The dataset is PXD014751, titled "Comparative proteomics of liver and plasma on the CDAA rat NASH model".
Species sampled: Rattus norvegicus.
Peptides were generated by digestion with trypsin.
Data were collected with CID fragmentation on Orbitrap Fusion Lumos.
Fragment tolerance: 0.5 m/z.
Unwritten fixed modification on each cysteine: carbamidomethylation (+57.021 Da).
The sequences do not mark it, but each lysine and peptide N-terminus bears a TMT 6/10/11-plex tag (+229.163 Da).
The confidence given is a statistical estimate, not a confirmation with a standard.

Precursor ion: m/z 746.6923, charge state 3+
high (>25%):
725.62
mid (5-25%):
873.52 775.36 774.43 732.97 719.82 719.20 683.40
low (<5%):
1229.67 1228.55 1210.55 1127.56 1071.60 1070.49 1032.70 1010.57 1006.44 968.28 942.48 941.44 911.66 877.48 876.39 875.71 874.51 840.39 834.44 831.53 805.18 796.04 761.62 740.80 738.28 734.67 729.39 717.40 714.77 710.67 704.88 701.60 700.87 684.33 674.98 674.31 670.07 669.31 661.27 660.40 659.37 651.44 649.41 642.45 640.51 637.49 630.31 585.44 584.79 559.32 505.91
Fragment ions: 630.31 = y6, 717.40 = y7, 774.43 = y8, 873.52 = y9, 1010.57 = y10, 505.91 = y10^2, 584.79 = y12^2, 649.41 = y13^2, 941.44 = b6, 1070.49 = b7, 1228.55 = b9, 683.40 = b10^2, 732.97 = b11^2, 911.66 = b16^2, 1032.70 = b18^2, 674.31 = b10-H2O^2, 775.36 = y8 M+1, 874.51 = y9 M+1, 942.48 = b6 M+1, 1071.60 = b7 M+1, 1229.67 = b9 M+1
Candidate peptides:
- M(+15.99)TNYGEEGTHVGSAAALER, probability 0.99
PTMs: oxidation on M1
Elemental formula: C90[13C]4H149N26[15N]O34S
Monoisotopic mass: 2237.0586 Da
Mass error: -1.6 ppm
Bonds covered: 9 of 18
Organism: Rattus norvegicus
Neutral mass: 2237.055 Da